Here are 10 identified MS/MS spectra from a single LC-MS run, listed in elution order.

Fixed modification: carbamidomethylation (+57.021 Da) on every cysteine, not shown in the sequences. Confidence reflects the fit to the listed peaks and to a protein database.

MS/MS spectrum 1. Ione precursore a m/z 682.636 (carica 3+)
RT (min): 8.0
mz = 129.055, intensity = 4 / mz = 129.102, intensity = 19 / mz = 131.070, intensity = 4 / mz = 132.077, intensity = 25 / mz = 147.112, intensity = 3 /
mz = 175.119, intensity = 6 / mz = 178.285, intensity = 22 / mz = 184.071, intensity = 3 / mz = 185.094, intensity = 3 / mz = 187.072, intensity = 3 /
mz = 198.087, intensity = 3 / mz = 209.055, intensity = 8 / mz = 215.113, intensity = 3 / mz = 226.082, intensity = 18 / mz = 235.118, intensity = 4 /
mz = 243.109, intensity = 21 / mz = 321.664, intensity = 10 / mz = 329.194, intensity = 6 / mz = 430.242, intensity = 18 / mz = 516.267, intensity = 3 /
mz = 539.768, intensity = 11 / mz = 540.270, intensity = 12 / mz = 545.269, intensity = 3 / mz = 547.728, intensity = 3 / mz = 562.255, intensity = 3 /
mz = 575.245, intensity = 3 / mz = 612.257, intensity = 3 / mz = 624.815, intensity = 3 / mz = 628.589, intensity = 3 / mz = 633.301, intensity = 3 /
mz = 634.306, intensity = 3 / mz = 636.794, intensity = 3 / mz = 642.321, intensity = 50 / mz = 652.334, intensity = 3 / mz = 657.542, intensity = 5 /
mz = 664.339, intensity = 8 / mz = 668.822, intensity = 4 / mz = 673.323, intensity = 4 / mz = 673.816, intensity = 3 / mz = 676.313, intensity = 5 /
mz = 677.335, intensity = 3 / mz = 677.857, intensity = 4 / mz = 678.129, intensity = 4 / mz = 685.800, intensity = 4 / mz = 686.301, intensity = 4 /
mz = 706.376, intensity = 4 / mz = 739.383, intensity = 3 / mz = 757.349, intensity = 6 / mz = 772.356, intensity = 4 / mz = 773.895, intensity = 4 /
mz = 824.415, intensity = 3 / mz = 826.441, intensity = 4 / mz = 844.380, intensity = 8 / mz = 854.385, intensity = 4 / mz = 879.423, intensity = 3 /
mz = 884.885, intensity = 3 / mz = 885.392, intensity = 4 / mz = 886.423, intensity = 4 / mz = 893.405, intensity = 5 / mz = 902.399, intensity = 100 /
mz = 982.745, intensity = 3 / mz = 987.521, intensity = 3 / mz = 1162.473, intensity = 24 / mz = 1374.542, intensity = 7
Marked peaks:
175.12 → y1 +R
329.19 → y3 +PG
430.24 → y4 +T
545.27 → y5 +D
642.32 → y6 +P
321.66 → y6 2+
757.35 → y7 +D
844.38 → y8 +S
902.40 → y17 2+
243.11 → b2 +NQ
226.08 → b2-NH3
215.11 → a2
185.09 → internal PS
Candidate: NQPSRPSSCSTSDPDTPGR
How sure: 90%
Formula: C79H128N28O34S
Theoretical neutral mass: 2044.8868 Da
Matched intensity: 48%
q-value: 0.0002
Measured neutral mass: 2044.886 Da
Order not fixed by the main ion series: N1-Q2, P3-T11, P17-G18

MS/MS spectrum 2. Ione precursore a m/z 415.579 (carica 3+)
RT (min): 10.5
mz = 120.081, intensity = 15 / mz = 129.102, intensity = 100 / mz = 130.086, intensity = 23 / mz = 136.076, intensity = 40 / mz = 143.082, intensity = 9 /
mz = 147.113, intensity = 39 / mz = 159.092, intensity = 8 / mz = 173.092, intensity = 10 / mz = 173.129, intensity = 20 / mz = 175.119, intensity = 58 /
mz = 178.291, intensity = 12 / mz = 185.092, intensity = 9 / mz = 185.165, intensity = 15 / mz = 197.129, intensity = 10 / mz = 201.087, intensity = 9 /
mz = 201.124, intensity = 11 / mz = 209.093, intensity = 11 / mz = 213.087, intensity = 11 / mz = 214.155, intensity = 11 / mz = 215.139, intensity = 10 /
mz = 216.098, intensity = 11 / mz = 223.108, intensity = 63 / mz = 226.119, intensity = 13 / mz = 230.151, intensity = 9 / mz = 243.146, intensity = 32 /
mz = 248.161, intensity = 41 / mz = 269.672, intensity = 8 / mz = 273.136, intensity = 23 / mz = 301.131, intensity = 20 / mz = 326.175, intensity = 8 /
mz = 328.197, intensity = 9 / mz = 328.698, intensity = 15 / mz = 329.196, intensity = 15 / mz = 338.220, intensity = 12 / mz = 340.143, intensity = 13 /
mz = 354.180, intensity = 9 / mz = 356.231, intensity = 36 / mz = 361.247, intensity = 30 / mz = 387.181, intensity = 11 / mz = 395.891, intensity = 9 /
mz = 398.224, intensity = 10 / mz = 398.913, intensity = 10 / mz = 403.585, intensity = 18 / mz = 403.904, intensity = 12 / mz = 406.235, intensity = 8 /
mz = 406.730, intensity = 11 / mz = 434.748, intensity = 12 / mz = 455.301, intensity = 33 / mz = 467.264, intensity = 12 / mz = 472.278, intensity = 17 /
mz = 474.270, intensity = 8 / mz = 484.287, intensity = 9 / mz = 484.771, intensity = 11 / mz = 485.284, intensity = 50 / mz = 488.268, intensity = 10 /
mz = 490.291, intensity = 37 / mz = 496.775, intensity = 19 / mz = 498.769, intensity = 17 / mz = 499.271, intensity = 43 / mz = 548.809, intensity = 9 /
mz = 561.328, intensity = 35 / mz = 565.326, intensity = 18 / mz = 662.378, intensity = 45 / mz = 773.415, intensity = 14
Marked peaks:
147.11 → y1 +K
248.16 → y2 +T
361.25 → y3 +L
490.29 → y4 +E
561.33 → y5 +A
662.38 → y6 +T
243.15 → b2 +NK
356.23 → b3 +L
455.30 → b4 +V
129.10 → y1-H2O
130.09 → y1-NH3
230.15 → y2-H2O
472.28 → y4-H2O
773.42 → y7-NH3
226.12 → b2-NH3
338.22 → b3-H2O
Candidate: NKLVQTAELTK
How sure: 99%
Formula: C54H97N15O18
Theoretical neutral mass: 1243.7136 Da
Matched intensity: 40%
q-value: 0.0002
Measured neutral mass: 1243.715 Da
Order not fixed by the main ion series: N1-K2

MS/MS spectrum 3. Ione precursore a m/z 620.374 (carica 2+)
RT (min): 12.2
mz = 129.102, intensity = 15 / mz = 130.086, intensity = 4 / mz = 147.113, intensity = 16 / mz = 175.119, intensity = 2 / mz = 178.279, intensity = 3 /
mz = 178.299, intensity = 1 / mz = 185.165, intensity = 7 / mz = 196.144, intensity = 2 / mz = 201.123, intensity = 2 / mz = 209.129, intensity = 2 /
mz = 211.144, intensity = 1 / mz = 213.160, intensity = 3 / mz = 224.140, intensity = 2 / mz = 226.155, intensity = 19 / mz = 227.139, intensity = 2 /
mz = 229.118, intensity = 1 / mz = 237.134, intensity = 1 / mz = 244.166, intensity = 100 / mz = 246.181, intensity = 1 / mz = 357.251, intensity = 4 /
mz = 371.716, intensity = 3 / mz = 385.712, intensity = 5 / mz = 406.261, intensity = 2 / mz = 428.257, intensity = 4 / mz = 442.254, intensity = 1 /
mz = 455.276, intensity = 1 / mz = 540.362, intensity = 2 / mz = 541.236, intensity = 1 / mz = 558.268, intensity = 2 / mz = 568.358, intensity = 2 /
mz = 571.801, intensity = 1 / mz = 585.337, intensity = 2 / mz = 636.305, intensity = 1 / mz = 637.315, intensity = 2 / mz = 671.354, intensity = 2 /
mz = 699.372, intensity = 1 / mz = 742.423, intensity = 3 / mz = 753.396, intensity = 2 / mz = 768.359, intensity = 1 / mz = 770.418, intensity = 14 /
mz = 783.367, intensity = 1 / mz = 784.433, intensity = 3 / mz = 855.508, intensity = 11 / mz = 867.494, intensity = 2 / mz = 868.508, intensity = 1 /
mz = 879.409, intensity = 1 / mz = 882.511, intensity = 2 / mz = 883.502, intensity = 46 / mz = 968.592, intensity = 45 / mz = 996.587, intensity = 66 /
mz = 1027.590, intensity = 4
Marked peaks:
147.11 → y1 +K
244.17 → y2 +P
357.25 → y3 +I
406.26 → y7 2+
1027.59 → y9 +TD
213.16 → b2 +IV
585.34 → b5 +TDR
770.42 → b7 +NA
385.71 → b7 2+
883.50 → b8 +L
442.25 → b8 2+
996.59 → b9 +I
129.10 → y1-H2O
130.09 → y1-NH3
226.16 → y2-H2O
227.14 → y2-NH3
753.40 → b7-NH3
185.17 → a2
742.42 → a7
855.51 → a8
968.59 → a9
201.12 → internal VT
211.14 → internal IP
455.28 → internal RNAL
Candidate: IVTDRNALIPK
How sure: 99%
Formula: C55H98N16O16
Theoretical neutral mass: 1238.7347 Da
Matched intensity: 89%
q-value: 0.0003
Measured neutral mass: 1238.733 Da
Order not fixed by the main ion series: I1-V2, T3-D4, N6-A7

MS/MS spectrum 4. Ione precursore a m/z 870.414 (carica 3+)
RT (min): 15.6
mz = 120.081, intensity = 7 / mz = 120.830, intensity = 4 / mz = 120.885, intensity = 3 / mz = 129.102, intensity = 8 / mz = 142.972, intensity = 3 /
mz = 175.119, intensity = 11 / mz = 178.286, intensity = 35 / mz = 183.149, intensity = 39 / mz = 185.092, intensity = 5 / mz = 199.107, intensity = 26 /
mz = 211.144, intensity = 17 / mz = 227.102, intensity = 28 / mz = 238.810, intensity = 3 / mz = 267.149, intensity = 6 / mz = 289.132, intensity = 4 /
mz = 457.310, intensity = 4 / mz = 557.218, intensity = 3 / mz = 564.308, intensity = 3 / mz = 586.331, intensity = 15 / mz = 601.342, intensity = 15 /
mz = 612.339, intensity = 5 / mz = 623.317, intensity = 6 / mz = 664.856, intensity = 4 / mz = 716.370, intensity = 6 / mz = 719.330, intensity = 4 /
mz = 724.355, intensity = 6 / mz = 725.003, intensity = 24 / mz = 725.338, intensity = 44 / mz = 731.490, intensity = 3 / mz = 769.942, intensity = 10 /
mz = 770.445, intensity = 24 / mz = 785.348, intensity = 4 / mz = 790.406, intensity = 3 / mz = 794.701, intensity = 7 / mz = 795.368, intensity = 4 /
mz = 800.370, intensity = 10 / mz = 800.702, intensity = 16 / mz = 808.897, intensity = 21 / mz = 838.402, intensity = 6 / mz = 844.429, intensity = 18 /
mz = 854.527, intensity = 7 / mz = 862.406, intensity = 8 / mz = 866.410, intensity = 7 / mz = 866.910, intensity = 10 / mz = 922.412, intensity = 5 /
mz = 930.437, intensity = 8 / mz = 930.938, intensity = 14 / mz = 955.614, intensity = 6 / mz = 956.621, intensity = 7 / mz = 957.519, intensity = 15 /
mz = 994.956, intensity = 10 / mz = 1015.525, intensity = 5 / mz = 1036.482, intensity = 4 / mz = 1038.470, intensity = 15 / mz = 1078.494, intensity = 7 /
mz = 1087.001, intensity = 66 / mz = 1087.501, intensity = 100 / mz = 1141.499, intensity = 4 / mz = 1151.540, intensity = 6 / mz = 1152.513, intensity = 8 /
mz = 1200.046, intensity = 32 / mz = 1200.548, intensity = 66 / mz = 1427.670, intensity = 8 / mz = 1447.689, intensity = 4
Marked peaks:
175.12 → y1 +R
586.33 → y6
564.31 → y11 2+
808.90 → y15 2+
866.41 → y16 2+ +D
930.44 → y17 2+ +Q
994.96 → y18 2+ +E
1038.47 → y19 2+ +S
1087.00 → y20 2+ +P
1200.05 → y22 2+ +PE
211.14 → b2 +PL
800.37 → y15-NH3 2+
1078.49 → y20-NH3 2+
183.15 → a2
557.22 → internal PSEQD
866.91 → y16 2+ isotope
930.94 → y17 2+ isotope
1087.50 → y20 2+ isotope
1200.55 → y22 2+ isotope
Candidate: PLPEPSEQDCESLRAGQEPSVGAR
How sure: 90%
Formula: C107H173N33O41S
Theoretical neutral mass: 2608.2187 Da
Matched intensity: 51%
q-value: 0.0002
Measured neutral mass: 2608.220 Da
Order not fixed by the main ion series: P1-L2, P3-E4, C10-L13, R14-E18, P19-A23

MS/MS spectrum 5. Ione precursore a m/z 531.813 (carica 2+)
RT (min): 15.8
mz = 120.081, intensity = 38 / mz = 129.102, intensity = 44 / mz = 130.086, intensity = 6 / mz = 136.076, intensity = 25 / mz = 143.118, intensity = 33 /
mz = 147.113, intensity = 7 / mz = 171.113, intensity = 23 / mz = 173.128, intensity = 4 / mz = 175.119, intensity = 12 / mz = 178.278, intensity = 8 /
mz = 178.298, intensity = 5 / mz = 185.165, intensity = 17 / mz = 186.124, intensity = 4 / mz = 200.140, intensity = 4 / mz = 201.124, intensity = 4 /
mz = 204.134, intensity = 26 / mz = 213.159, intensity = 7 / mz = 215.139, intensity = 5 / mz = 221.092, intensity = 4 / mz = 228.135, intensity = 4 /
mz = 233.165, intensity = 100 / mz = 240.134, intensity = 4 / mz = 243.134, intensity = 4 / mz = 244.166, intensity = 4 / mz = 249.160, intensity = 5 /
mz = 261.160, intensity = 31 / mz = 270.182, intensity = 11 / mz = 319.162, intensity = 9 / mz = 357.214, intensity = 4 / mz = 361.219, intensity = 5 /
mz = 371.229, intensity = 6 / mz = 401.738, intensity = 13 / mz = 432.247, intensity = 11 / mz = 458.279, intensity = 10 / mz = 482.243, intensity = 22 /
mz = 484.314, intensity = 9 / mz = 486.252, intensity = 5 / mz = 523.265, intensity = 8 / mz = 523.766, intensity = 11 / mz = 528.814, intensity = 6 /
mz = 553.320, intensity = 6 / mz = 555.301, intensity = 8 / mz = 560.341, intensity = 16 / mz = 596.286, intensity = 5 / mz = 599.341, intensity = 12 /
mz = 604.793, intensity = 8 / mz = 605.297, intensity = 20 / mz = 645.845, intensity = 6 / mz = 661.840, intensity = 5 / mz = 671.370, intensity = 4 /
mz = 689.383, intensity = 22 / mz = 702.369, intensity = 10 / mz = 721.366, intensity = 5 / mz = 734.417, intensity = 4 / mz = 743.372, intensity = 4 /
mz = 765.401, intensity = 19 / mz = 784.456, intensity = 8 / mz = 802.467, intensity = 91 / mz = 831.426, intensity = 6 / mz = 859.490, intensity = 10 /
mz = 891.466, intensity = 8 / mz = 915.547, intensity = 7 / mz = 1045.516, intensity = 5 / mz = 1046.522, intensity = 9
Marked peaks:
147.11 → y1 +K
204.13 → y2 +G
319.16 → y3 +D
432.25 → y4 +I
560.34 → y5 +K
689.38 → y6 +E
802.47 → y7 +L
401.74 → y7 2+
915.55 → y8 +I
458.28 → y8 2+
261.16 → b2 +FI
859.49 → b7
129.10 → y1-H2O
130.09 → y1-NH3
186.12 → y2-H2O
671.37 → y6-H2O
784.46 → y7-H2O
233.17 → a2
215.14 → internal LE-CO
243.13 → internal LE
357.21 → internal KID
371.23 → internal LEK
484.31 → internal ILEK
120.08 → imm. F
Candidate: FILEKIDGK
How sure: 99%
Formula: C50H83N11O14
Theoretical neutral mass: 1061.6121 Da
Matched intensity: 57%
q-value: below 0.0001
Measured neutral mass: 1061.611 Da
Order not fixed by the main ion series: none
Likely also present: AVVIYGGTQFGHSVR, charge 3, m/z 530.95; its peaks: b2 171.11, y1 175.12, b3 270.18, y3 361.22, y5 555.30, y6 702.37, y10 1045.52

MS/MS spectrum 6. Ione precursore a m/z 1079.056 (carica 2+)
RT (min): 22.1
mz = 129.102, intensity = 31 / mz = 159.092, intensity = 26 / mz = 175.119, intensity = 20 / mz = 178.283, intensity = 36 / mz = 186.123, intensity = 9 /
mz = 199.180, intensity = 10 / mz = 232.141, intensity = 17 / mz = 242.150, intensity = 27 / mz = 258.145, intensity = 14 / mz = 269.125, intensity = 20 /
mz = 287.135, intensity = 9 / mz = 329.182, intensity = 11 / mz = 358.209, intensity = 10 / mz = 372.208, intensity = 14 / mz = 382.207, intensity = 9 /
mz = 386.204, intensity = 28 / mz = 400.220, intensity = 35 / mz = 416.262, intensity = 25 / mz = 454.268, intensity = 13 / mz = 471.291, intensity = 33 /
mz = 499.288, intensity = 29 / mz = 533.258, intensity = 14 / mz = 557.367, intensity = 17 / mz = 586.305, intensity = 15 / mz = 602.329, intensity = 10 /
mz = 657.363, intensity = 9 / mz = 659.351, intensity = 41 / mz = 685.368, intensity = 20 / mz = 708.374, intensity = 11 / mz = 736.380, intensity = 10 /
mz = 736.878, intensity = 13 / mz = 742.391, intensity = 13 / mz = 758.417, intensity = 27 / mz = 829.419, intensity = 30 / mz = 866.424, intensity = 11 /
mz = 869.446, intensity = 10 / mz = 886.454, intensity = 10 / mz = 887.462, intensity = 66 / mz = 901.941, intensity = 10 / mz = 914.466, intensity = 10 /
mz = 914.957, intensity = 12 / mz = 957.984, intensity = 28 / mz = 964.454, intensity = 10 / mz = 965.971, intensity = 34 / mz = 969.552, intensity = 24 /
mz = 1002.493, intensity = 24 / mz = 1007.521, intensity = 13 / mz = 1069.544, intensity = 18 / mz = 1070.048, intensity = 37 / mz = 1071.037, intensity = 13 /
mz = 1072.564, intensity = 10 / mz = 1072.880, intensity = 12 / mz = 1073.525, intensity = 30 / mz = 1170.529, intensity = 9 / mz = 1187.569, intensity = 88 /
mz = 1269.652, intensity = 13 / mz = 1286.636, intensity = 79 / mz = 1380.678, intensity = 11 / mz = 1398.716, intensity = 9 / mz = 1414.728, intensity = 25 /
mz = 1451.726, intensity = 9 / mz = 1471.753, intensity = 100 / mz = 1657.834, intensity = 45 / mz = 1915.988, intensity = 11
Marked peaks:
533.26 → y4
866.42 → y7 +FSV
1380.68 → y11
1451.73 → y12 +A
965.97 → y17 2+
129.10 → y1-H2O
258.15 → y2-NH3
386.20 → y3-H2O
199.18 → a2
1070.05 → p-H2O 2+
Candidate: LLPSSHAACLQIFSVEEQK
How sure: 85%
Competing matches: something else 15%
Formula: C95H153N25O30S
Theoretical neutral mass: 2156.0936 Da
Matched intensity: 14%
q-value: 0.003
Measured neutral mass: 2156.097 Da
Order not fixed by the main ion series: P3-A7, C9-I12, F13-V15, E16-K19

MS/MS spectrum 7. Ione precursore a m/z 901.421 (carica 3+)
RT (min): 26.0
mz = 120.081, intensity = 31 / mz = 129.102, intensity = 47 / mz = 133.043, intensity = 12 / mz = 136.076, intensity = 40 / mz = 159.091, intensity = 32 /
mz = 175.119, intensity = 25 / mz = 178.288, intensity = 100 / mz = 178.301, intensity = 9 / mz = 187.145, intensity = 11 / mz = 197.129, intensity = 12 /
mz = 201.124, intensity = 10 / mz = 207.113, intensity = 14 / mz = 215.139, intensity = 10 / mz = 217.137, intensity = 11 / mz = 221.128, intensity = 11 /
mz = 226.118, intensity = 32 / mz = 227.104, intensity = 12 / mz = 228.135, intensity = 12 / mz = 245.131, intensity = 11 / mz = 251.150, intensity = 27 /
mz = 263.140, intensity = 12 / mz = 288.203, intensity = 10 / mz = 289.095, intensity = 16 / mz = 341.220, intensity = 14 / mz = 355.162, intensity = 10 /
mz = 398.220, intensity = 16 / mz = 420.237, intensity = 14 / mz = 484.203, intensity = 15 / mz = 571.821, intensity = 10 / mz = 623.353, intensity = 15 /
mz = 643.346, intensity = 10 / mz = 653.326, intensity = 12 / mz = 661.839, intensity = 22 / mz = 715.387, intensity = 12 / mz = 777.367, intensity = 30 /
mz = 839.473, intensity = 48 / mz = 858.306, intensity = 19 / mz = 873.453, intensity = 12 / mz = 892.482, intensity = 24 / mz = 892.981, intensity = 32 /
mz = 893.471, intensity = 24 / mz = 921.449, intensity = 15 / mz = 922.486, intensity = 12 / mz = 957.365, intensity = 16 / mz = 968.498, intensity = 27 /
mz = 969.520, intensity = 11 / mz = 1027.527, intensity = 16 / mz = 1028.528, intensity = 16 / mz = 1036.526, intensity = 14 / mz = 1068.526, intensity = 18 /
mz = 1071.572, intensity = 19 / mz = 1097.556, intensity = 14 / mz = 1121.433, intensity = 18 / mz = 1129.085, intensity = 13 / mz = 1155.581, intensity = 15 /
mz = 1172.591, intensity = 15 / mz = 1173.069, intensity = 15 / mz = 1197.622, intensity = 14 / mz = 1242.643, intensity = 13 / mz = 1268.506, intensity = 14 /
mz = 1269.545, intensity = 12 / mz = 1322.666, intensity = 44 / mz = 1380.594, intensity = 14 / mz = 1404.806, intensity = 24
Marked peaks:
175.12 → y1 +R
643.35 → y6
839.47 → y8 +PV
420.24 → y8 2+
968.50 → y9 +E
1097.56 → y10 +E
1322.67 → y12 +PQ
661.84 → y12 2+
873.45 → y15 2+ +YFL
858.31 → b6
957.37 → b7 +V
1380.59 → b10 +YFL
398.22 → y4-H2O
653.33 → y12-NH3 2+
355.16 → internal PQE
484.20 → internal PQEE
120.08 → imm. F
133.04 → imm. C(cam)
136.08 → imm. Y
159.09 → imm. W
Candidate: DHWMQCVYFLPQEEPVVQGSPR
How sure: 90%
Formula: C121H176N32O35S2
Theoretical neutral mass: 2701.2417 Da
Matched intensity: 35%
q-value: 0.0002
Measured neutral mass: 2701.241 Da
Order not fixed by the main ion series: D1-C6, Y8-L10, P11-Q12, P15-V16, V17-P21

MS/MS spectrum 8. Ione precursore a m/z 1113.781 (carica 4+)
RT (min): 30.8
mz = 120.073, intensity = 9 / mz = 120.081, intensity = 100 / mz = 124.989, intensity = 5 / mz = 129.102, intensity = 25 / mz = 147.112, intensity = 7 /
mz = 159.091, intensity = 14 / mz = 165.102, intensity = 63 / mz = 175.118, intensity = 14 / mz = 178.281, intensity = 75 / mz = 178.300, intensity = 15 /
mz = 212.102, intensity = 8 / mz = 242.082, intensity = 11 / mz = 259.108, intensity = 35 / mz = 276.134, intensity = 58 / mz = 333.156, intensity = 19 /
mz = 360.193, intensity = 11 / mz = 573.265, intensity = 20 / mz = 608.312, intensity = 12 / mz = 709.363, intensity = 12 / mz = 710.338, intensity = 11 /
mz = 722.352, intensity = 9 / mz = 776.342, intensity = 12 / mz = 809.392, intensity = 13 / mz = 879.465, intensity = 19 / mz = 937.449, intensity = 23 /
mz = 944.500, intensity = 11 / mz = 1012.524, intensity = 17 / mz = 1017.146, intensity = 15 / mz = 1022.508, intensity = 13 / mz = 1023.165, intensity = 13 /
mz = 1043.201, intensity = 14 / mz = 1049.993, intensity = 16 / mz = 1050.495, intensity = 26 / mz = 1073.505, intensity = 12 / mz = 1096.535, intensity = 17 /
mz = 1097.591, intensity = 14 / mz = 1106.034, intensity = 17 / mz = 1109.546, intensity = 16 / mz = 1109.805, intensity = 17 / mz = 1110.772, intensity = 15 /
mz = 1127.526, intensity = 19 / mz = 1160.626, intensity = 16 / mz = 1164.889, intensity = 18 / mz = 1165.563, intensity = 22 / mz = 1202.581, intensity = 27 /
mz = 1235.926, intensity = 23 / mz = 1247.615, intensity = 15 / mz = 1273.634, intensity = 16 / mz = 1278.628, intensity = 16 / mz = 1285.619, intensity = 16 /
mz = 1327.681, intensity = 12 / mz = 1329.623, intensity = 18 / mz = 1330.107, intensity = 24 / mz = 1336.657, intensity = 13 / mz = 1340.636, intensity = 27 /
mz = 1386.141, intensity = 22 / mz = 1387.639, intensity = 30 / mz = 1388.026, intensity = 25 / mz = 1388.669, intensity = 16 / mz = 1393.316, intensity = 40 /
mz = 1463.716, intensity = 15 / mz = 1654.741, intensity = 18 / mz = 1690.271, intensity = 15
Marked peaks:
147.11 → y1 +K
608.31 → y5
709.36 → y6 +T
879.47 → y8 +GL
1336.66 → y13
1106.03 → y20 2+
1463.72 → y27 2+
276.13 → b2 +FQ
333.16 → b3 +G
1096.54 → b29 3+
129.10 → y1-H2O
259.11 → b2-NH3
1109.55 → p-NH3 4+
120.08 → imm. F
159.09 → imm. W
1109.81 → p-NH3 4+ isotope
Candidate: FQGTWEVILADEHGVIAEDMISRFPCNGNSQAGLTTQTMK
How sure: 90%
Formula: C192H299N53O63S3
Theoretical neutral mass: 4451.0984 Da
Matched intensity: 31%
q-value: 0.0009
Measured neutral mass: 4451.095 Da
Order not fixed by the main ion series: F1-Q2, T4-H13, G14-M20, I21-N27, G28-N29, S30-A32, G33-L34, T36-M39

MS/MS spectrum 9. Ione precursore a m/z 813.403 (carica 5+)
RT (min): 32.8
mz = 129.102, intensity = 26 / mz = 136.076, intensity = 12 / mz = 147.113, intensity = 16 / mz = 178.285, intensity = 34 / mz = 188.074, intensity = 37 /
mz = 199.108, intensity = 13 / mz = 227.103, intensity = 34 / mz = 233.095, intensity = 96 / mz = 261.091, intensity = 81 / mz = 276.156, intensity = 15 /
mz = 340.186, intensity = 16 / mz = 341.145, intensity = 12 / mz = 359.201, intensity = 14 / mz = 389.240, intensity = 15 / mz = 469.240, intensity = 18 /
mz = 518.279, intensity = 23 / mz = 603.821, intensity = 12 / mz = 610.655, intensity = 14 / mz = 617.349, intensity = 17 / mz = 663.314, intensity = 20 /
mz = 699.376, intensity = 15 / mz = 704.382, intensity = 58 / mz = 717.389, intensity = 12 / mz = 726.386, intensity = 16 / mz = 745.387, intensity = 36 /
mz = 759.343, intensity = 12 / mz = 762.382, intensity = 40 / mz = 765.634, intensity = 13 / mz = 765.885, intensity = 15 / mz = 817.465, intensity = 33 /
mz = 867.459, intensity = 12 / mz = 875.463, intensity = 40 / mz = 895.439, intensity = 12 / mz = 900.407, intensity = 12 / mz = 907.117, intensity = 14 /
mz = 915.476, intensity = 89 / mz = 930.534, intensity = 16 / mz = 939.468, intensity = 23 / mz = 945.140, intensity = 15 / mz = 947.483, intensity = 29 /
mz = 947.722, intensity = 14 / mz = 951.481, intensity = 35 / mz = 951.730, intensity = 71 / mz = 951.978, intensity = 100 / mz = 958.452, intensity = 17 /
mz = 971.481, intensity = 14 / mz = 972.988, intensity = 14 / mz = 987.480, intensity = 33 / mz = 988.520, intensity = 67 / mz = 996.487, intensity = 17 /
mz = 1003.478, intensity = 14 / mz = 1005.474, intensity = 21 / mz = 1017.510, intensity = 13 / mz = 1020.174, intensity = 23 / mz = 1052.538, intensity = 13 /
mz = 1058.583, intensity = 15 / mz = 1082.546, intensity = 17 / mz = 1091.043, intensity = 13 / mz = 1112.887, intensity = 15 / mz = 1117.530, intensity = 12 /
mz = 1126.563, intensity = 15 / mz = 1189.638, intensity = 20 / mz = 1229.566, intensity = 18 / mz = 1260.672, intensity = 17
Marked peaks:
147.11 → y1 +K
276.16 → y2 +E
389.24 → y3 +I
518.28 → y4 +E
617.35 → y5 +V
704.38 → y6 +S
817.47 → y7 +L
1189.64 → y10 +MQL
1260.67 → y11 +A
699.38 → y12 2+ +H
915.48 → y16 2+
610.66 → y16 3+
972.99 → y17 2+ +D
907.12 → y24 3+
1020.17 → y27 3+ +PEL
261.09 → b2 +ME
1005.47 → b8
1003.48 → b17 2+
1117.53 → b19 2+ +LD
129.10 → y1-H2O
233.10 → a2
199.11 → internal EP-CO
227.10 → internal EP
340.19 → internal LPE
341.15 → internal PEN
469.24 → internal PENK
745.39 → internal PENKYL
136.08 → imm. Y
Candidate: MEPENKYLPELMAEKDSLDPSFTHAMQLLSVEIEK
How sure: 99%
Formula: C179H284N42O59S3
Theoretical neutral mass: 4061.9676 Da
Matched intensity: 47%
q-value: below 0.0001
Measured neutral mass: 4061.979 Da
Order not fixed by the main ion series: M1-E2, P3-L8, P9-L11, M12-S17, P20-T23, M26-L28

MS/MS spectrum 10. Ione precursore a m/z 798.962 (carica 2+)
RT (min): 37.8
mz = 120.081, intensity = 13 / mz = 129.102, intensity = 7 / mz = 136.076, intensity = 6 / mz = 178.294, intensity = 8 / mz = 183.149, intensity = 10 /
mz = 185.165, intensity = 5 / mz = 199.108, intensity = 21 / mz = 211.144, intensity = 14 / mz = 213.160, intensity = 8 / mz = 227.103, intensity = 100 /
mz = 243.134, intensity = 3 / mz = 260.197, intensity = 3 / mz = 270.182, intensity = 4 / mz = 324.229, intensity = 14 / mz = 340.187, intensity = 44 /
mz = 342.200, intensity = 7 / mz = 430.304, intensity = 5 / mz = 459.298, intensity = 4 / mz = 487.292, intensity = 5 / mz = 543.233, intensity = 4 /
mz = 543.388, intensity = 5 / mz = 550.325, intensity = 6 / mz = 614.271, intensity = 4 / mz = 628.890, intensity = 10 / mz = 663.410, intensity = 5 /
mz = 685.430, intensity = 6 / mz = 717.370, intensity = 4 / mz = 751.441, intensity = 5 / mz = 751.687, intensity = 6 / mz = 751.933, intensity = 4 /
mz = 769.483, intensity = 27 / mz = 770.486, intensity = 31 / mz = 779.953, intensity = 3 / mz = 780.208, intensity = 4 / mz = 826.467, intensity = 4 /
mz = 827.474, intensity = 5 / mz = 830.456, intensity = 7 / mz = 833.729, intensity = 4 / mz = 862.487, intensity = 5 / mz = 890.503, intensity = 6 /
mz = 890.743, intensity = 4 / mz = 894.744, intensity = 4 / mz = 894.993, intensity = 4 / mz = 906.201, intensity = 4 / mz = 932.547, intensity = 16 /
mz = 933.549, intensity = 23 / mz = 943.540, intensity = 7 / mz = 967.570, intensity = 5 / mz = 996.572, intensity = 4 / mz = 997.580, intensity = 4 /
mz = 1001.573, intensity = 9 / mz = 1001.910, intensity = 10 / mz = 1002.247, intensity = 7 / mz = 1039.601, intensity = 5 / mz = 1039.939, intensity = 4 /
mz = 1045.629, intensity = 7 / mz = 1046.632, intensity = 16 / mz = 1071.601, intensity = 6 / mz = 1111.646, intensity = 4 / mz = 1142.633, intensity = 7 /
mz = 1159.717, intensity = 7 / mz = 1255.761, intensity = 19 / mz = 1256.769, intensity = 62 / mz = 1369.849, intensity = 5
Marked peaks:
717.37 → y5
830.46 → y6 +L
943.54 → y7 +L
1071.60 → y8 +Q
1142.63 → y9 +A
213.16 → b2 +VL
342.20 → b3 +E
185.17 → a2
Candidate: VLELAQLLDQIWR
How sure: 90%
Formula: C74H121N19O20
Theoretical neutral mass: 1595.9035 Da
Matched intensity: 7%
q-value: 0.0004
Measured neutral mass: 1595.909 Da
Order not fixed by the main ion series: V1-L2, D9-R13

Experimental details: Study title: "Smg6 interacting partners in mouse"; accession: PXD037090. In terms of species, the sample is from Mus musculus. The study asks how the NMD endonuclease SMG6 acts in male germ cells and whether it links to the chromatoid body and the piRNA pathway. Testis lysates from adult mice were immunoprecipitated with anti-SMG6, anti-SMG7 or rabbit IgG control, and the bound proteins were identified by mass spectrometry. Experimental condition: material: chromatoid body from testis; genotype: control (Smg6 floxed, Ngn3-Cre negative); extract: DDX4 immunoprecipitation (chromatoid body isolation). Proteolytic enzyme: trypsin. Tandem mass spectra were obtained on LTQ Orbitrap Elite by means of HCD fragmentation.